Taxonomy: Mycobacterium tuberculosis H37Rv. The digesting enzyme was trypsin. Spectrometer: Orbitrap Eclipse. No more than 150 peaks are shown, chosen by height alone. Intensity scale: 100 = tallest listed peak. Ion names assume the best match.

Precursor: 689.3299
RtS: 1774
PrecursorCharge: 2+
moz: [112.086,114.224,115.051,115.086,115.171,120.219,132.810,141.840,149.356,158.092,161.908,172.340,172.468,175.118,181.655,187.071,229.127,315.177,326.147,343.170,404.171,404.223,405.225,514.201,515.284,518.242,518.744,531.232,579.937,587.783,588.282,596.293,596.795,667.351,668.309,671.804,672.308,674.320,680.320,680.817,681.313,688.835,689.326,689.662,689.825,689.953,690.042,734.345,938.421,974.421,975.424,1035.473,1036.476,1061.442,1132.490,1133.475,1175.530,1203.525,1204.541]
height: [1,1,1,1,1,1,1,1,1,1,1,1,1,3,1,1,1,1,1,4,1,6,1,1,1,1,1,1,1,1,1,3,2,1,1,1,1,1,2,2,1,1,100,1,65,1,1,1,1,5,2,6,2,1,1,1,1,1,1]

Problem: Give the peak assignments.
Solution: immonium R-NH3 = 112.09; y1-NH3 = 158.09; y1 = 175.12; b2 = 187.07; y2-NH3 = 229.13; a3 = 315.18; b3-NH3 = 326.15; b3 = 343.17; y4 = 404.22; y4 isotope = 405.23; y10^2+ = 518.24; y10^2+ isotope = 518.74; b10^2+ = 531.23; y11-NH3^2+ = 587.78; y11-NH3^2+ isotope = 588.28; y11^2+ = 596.29; y11^2+ isotope = 596.80; precursor-H2O^2+ = 680.32; precursor-NH3^2+ = 680.82; precursor-NH3^2+ isotope = 681.31; precursor^2+ = 689.33; precursor^2+ isotope = 689.83; y7 = 734.35; y9 = 938.42; b9 = 974.42; b9 isotope = 975.42; y10 = 1035.47; y10 isotope = 1036.48; b10 = 1061.44; b11 = 1132.49; a12 = 1175.53; b12 = 1203.53

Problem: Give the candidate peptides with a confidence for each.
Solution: GERPGFQSDSAAR (prob. 99%)

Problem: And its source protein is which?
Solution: Conserved protein (Rv2237A, I6XDU8), residues 17 to 29.

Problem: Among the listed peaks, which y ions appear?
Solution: y1, y4, y7, y9, y10 and y11.